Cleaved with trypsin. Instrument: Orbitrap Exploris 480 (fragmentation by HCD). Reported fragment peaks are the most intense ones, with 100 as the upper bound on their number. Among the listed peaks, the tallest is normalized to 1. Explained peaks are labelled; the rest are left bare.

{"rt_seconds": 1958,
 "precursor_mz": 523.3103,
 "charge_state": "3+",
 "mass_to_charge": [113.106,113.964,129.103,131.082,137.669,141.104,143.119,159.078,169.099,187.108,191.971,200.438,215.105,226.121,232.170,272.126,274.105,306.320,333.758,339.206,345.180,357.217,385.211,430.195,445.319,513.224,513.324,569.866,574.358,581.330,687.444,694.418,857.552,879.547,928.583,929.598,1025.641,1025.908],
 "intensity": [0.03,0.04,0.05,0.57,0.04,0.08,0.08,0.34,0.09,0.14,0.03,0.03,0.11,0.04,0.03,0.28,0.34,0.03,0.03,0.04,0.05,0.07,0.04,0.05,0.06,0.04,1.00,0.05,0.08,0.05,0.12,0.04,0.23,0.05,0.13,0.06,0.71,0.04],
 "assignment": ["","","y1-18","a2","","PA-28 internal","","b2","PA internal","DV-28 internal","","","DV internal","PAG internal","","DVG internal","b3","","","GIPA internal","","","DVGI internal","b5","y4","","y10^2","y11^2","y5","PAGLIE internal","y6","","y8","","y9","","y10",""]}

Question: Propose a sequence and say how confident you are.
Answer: SADVGIPAGLIELGKK [0.99]